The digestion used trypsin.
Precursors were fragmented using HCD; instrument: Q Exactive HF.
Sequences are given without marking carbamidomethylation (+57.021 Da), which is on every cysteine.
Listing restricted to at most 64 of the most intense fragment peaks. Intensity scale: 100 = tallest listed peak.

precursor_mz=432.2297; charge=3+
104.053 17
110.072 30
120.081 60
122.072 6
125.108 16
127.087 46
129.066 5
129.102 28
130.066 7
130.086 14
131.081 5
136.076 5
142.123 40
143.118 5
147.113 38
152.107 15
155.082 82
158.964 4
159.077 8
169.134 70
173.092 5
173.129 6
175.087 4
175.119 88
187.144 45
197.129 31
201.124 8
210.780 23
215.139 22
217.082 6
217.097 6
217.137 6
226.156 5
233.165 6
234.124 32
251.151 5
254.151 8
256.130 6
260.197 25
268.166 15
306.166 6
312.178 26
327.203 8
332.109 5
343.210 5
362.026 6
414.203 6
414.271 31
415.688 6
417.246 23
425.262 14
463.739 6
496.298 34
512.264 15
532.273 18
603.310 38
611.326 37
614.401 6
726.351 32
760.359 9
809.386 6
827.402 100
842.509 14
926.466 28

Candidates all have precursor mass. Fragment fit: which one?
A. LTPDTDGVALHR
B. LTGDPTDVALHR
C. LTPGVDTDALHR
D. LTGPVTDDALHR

Answer: D
Matched b and y ion counts: 5 for A, 6 for B, 11 for C and 13 for D.

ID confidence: 99%
Marked peaks: y1 = 175.119, y2 = 312.178, y3 = 425.262, y4 = 496.298, y5 = 611.326, y5^2 = 306.166, y6 = 726.351, y7 = 827.402, y7^2 = 414.203, y8 = 926.466, y8^2 = 463.739, y9^2 = 512.264, b2 = 215.139, y7-18 = 809.386, b2-18 = 197.129, b3-18 = 254.151, a2 = 187.144, int. TGP = 256.130, int. TDD = 332.109, imm H = 110.072